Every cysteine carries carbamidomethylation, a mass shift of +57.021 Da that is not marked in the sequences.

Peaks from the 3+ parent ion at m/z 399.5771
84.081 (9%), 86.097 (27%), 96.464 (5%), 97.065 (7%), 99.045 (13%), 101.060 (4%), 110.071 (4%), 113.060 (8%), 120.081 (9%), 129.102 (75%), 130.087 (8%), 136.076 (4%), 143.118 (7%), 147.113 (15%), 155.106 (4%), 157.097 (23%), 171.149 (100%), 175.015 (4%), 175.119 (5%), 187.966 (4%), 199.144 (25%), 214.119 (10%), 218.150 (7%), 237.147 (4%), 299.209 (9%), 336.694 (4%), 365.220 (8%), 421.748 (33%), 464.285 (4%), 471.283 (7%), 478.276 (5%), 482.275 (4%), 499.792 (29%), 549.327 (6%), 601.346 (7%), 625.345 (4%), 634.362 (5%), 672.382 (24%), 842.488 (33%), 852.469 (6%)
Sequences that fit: {"VVGVGLAHVFAK": "secure, 99%"}
Modifications: none | Chemical formula: C57H93N15O13 | Monoisotopic mass: 1195.7077 Da | Error: +1.5 ppm | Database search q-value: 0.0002 | Protein match: Gcn-1 (WBGene00092102, A0A2A6BR36) | Protein positions: 2555-2566 | Protein's organism: Pristionchus pacificus | Order taken from the database: G5-L6
Fragment assignments:
84.081	K-NH3 immonium
86.097	L/I immonium
110.071	H immonium
120.081	F immonium
129.102	y1-H2O
130.087	y1-NH3
147.113	y1
157.097	internal VG
171.149	a2
199.144	b2
214.119	internal GVG
218.150	y2
336.694	y6(2+)
365.220	y3
421.748	y8(2+)
464.285	y4
471.283	y9(2+)
499.792	y10(2+)
549.327	y11(2+)
601.346	y5
672.382	y6
842.488	y8

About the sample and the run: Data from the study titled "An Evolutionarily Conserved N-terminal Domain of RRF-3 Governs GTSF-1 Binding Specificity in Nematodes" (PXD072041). The study covers Caenorhabditis briggsae and Pristionchus pacificus. Digest: trypsin. Instrument: Q Exactive Plus, HCD.